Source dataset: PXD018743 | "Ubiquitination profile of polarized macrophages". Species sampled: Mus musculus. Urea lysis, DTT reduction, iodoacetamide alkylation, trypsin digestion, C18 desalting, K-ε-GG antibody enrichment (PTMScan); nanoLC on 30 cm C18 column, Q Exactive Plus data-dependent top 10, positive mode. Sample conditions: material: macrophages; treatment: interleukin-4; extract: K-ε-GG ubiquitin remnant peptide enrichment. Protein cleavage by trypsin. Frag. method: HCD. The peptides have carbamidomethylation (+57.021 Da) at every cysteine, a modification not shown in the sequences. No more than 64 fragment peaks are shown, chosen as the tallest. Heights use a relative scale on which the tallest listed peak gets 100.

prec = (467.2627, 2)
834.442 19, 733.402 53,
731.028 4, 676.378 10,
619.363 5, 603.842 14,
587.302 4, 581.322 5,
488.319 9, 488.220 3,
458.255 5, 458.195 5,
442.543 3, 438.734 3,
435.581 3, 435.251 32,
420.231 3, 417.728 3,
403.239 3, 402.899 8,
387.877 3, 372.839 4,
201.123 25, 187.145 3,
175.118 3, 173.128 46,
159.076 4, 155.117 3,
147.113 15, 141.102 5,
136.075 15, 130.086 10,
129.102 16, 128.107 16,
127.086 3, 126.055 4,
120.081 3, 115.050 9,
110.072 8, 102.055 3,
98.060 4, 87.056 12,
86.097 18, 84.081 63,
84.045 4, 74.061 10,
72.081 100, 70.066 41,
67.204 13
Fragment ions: y1 147.113, y3 488.319, y4 619.363, y5 676.378, y6 733.402, y7 834.442, y7 2+ 417.728, b2 201.123, y1-H2O 129.102, y1-NH3 130.086, a2 173.128, p-H2O 2+ 458.255, GG-CO internal 87.056, GG internal 115.050, TG internal 159.076, imm V 72.081, imm T 74.061, imm K-NH3 84.081
Match: VTGGMK[GG]VK
Confidence: 99%
Mods: a diglycine remnant of ubiquitin on K6 | Chemical formula: C39H72N12O12S | Calculated monoisotopic mass: 932.5113 Da | Mass error: -0.5 ppm | Matched intensity: 63% | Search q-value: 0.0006 | Source protein: Small ribosomal subunit protein uS11 (Rps14, P62264) | Measured neutral mass: 932.511 Da | Order taken from the database: K6-V7